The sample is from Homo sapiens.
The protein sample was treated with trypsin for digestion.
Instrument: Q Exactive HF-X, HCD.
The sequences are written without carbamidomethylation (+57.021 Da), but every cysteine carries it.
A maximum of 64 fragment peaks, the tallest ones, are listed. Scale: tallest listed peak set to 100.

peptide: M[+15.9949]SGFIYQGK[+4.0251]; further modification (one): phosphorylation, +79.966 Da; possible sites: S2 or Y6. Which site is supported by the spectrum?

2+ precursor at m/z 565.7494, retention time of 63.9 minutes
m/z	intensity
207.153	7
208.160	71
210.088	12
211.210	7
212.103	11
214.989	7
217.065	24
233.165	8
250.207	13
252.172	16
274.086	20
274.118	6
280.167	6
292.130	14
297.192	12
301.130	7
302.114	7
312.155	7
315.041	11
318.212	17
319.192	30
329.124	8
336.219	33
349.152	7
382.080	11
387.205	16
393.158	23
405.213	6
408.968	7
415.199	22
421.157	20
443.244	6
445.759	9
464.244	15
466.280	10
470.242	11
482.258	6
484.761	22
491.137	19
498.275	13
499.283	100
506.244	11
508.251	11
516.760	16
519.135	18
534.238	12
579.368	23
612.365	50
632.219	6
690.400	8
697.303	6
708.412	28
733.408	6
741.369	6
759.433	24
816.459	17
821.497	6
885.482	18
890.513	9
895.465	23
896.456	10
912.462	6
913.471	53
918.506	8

Putting the modification on S2 matches y_4 at 499.283, y_5 at 612.365 and y_6 at 759.433; putting it on Y6 does not. The site is S2: M[+15.9949]S[+79.9663]GFIYQGK[+4.0251].

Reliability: confident, 99%
Peak assignments: y_2 208.160 | y_3 336.219 | y_4 499.283 | y_5 612.365 | y_6 759.433 | y_7 816.459 | b_2 315.041 | b_4 519.135 | b_5 632.219 | y_3-NH3 319.192 | y_4-NH3 482.258 | y_8-H3PO4 885.482 | y_8-H3PO4++ 443.244 | b_2-H3PO4 217.065 | b_3-H3PO4 274.086 | b_4-H3PO4 421.157 | b_5-H3PO4 534.238 | b_6-H3PO4 697.303 | a_4 491.137 | precursor-H3PO4++ 516.760 | int YQ 292.130 | int YQG 349.152 | int IYQ 405.213